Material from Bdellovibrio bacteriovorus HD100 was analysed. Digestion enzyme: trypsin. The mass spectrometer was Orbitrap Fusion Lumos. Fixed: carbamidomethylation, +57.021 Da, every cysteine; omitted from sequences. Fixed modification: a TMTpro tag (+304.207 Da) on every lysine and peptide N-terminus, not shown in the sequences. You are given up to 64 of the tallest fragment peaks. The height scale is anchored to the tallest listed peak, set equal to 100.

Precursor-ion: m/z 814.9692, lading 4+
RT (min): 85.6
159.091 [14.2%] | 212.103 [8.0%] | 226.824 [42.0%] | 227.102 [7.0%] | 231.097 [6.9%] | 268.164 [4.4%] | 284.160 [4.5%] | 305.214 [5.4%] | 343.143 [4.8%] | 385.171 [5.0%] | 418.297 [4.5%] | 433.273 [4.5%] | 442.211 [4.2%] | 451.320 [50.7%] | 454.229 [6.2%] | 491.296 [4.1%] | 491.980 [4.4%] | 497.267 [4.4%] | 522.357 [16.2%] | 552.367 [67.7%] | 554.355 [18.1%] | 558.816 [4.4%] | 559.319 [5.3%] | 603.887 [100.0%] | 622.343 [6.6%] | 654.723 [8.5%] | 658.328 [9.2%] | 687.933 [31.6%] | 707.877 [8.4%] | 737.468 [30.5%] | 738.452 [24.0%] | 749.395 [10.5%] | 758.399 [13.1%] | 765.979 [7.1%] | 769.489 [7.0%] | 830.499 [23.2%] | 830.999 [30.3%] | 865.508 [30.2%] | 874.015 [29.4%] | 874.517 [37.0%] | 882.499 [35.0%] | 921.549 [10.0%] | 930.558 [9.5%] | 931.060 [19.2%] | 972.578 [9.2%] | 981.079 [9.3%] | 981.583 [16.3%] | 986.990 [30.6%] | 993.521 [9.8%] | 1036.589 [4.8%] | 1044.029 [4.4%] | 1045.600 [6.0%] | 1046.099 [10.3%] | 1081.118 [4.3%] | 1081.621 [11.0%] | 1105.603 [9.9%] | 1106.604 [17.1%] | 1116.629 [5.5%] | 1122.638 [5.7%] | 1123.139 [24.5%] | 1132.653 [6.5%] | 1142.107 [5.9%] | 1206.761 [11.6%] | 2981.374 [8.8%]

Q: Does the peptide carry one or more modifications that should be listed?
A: No reportable modification.

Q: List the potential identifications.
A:
#1 QEIKVPAVGESITEATIGSWTK (99%)

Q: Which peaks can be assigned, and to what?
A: y1 = 451.32; y2 = 552.37; y3 = 738.45; y5 = 882.50; b1 = 433.27; b4(2+) = 554.36; b5 = 1206.76; b5(2+) = 603.89; b7(2+) = 687.93; b8(2+) = 737.47; b9(2+) = 765.98; b10(2+) = 830.50; b11(2+) = 874.02; b12(2+) = 930.56; b13(2+) = 981.08; b14(2+) = 1045.60; b15(2+) = 1081.12; b11-17(2+) = 865.51; b12-18(2+) = 921.55; b14-18(2+) = 1036.59; b16-18(2+) = 1122.64; b16-17(2+) = 1123.14; int(TE) = 231.10; int(VPA) = 268.16; int(PAVGE) = 454.23; immonium W = 159.09; intact tag = 305.21; b10(2+)+i = 831.00; b11(2+)+i = 874.52; b12(2+)+i = 931.06; b13(2+)+i = 981.58; b14(2+)+i = 1046.10

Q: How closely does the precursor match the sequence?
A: Expected m/z 814.9707; deviation -1.8 ppm.

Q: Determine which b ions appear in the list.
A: b1, b4, b5, b7, b8, b9, b10, b11, b12, b13, b14 and b15.

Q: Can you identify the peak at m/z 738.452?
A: The identity of the m/z 738.452 peak is y3: the last 3 residues (WTK), charge 1+.